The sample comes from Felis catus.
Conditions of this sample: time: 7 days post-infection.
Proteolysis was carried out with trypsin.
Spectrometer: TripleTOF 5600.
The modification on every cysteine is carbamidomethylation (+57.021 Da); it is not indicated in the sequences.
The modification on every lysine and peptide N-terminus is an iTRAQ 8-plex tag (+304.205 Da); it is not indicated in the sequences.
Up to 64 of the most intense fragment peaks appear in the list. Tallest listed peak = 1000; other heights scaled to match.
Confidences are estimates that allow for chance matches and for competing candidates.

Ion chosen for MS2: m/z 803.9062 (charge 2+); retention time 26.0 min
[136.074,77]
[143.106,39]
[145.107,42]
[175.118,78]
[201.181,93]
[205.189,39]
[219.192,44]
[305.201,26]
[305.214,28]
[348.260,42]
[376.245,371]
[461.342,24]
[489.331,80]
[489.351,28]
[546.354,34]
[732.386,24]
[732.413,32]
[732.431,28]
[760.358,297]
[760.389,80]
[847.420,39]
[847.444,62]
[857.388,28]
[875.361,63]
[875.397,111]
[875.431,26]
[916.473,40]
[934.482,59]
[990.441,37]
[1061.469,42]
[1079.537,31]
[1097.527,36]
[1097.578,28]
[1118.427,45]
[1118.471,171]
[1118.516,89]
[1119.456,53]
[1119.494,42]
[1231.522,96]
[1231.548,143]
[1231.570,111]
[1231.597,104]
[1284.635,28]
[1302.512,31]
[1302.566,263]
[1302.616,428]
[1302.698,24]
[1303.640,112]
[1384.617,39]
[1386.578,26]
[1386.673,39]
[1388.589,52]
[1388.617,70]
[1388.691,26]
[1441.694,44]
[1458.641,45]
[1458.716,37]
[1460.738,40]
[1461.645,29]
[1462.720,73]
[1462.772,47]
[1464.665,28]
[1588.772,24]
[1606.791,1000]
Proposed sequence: ALGADDSYYTAR
Conf.: 0.99
Modified residues: only the fixed ones | Calculated monoisotopic mass: 1605.7942 Da | Precursor mass error: +2.3 ppm | Share of listed intensity explained: 50% | Bonds covered: 8 of 11 | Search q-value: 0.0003 | From protein: Tyrosine-protein kinase (ZAP70, A0ABI7XBD1) | Neutral mass: 1605.798 Da
Fragment matches:
1606.79	parent
376.25	b1
760.36	y6
1118.47	y10
875.40	y7
1231.57	y11
489.33	b2
175.12	y1
136.07	Y immonium
847.44	b6
934.48	b7
348.26	a1
1061.47	y9
916.47	b7-H2O
1097.53	b8
546.35	b3
732.41	b5
1079.54	b8-H2O
305.21	tag ion
857.39	y7-H2O
461.34	a2